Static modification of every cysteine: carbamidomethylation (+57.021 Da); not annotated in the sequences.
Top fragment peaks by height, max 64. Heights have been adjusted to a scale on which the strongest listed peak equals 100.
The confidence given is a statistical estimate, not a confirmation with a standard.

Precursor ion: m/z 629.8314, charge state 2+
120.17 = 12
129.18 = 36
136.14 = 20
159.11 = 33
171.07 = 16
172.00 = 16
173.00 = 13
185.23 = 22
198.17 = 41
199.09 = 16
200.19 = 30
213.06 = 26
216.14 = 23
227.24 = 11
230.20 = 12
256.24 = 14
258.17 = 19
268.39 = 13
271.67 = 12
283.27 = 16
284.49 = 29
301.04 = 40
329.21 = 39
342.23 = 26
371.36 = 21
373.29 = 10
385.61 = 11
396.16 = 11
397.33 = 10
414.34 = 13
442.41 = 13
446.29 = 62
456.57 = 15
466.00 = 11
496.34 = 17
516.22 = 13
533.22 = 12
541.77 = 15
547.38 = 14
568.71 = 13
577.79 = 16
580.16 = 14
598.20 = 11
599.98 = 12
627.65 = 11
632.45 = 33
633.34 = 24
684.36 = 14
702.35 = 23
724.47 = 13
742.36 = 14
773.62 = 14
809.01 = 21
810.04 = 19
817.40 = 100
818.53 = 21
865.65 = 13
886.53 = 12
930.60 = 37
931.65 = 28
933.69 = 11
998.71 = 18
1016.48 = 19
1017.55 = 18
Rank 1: ASGLLGQWPSSR
ID confidence: confident
Modified residues: none; Chemical formula: C55H87N17O17; Mass error: +1.3 ppm; Bond coverage: 5 of 11; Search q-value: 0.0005; Precursor neutral mass: 1257.648 Da
Assignments:
120.17 = 12 ?
129.18 = 36 ?
136.14 = 20 ?
159.11 = 33 ?
171.07 = 16 ?
172.00 = 16 ?
173.00 = 13 ?
185.23 = 22 ?
198.17 = 41 b3-H2O
199.09 = 16 ?
200.19 = 30 ?
213.06 = 26 ?
216.14 = 23 b3
227.24 = 11 ?
230.20 = 12 ?
256.24 = 14 ?
258.17 = 19 ?
268.39 = 13 ?
271.67 = 12 ?
283.27 = 16 ?
284.49 = 29 ?
301.04 = 40 ?
329.21 = 39 b4
342.23 = 26 ?
371.36 = 21 ?
373.29 = 10 ?
385.61 = 11 ?
396.16 = 11 ?
397.33 = 10 ?
414.34 = 13 a5
442.41 = 13 b5
446.29 = 62 y4
456.57 = 15 ?
466.00 = 11 y8 2+
496.34 = 17 ?
516.22 = 13 ?
533.22 = 12 ?
541.77 = 15 ?
547.38 = 14 ?
568.71 = 13 ?
577.79 = 16 ?
580.16 = 14 ?
598.20 = 11 ?
599.98 = 12 ?
627.65 = 11 ?
632.45 = 33 y5
633.34 = 24 ?
684.36 = 14 ?
702.35 = 23 ?
724.47 = 13 ?
742.36 = 14 y6-H2O
773.62 = 14 ?
809.01 = 21 ?
810.04 = 19 ?
817.40 = 100 y7
818.53 = 21 y7 isotope
865.65 = 13 ?
886.53 = 12 ?
930.60 = 37 y8
931.65 = 28 y8 isotope
933.69 = 11 ?
998.71 = 18 ?
1016.48 = 19 ?
1017.55 = 18 ?

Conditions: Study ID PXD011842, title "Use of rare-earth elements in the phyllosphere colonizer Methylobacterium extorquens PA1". Source species: Methylorubrum extorquens PA1. Experimental condition: strain: PA1; material: bacterial cells. Protease used: trypsin. Instrument: Orbitrap Fusion, HCD. Fragment tolerance: 0.5 m/z.